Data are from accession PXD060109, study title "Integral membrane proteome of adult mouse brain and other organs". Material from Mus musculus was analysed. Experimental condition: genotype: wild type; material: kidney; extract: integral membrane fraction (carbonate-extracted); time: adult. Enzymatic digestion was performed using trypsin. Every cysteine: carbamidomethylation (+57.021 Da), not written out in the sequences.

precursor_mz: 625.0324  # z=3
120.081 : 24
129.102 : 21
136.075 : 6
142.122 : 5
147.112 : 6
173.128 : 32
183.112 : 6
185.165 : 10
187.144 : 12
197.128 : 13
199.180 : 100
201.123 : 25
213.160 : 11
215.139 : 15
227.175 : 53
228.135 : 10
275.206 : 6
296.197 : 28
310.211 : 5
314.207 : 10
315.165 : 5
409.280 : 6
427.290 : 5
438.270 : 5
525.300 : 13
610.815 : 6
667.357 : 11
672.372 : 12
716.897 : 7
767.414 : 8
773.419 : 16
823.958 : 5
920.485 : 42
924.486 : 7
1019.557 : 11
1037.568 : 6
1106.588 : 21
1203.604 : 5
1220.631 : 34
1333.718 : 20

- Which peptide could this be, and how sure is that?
  LLITVLNSVFTFSYKK - firm

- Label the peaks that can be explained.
  147.112 (y1) | 275.206 (y2) | 438.270 (y3) | 525.300 (y4) | 672.372 (y5) | 773.419 (y6) | 920.485 (y7) | 1019.557 (y8) | 1106.588 (y9) | 1220.631 (y10) | 610.815 (y10++) | 1333.718 (y11) | 667.357 (y11++) | 716.897 (y12++) | 767.414 (y13++) | 823.958 (y14++) | 227.175 (b2) | 129.102 (y1-H2O) | 1203.604 (y10-NH3) | 199.180 (a2) | 173.128 (internal TV-CO) | 183.112 (internal TV-H2O) | 185.165 (internal VL-CO) | 187.144 (internal IT-CO) | 197.128 (internal IT-H2O) | 201.123 (internal TV) | 213.160 (internal VL) | 215.139 (internal IT) | 228.135 (internal LN) | 296.197 (internal ITV-H2O) | 314.207 (internal ITV) | 315.165 (internal LNS) | 427.290 (internal LITV) | 120.081 (F immonium) | 136.075 (Y immonium)